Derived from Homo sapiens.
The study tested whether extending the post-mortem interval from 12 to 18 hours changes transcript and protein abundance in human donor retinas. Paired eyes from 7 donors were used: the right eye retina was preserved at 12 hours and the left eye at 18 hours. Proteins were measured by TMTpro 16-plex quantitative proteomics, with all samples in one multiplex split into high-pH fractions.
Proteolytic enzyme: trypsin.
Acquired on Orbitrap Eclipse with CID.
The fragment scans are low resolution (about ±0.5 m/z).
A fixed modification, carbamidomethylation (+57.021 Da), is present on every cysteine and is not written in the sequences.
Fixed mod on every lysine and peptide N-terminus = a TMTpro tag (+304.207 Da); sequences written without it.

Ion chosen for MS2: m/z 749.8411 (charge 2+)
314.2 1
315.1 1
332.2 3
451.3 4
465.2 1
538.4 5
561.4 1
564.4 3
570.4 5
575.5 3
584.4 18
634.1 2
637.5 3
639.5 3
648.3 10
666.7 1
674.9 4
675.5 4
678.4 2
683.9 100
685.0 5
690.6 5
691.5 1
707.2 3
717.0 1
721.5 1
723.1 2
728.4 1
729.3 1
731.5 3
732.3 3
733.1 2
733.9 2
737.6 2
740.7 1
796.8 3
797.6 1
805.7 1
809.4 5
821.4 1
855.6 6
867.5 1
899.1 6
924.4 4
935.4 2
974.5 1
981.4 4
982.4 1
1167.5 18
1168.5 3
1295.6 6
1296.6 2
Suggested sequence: CVNMDGWQAN [secure, 99%]
Calculated mass: 1497.6665 Da
Mass error: +0.7 ppm
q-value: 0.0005
Organism: Homo sapiens
Peptide ends: one end was not made by the enzyme
Order not fixed by the main ion series: C1-V2, A9-N10
Matched peaks:
332.2: y3
564.4: b2
678.4: b3
809.4: b4
924.4: b5
981.4: b6
1167.5: b7
1295.6: b8
982.4: b6 iso1
1168.5: b7 iso1
1296.6: b8 iso1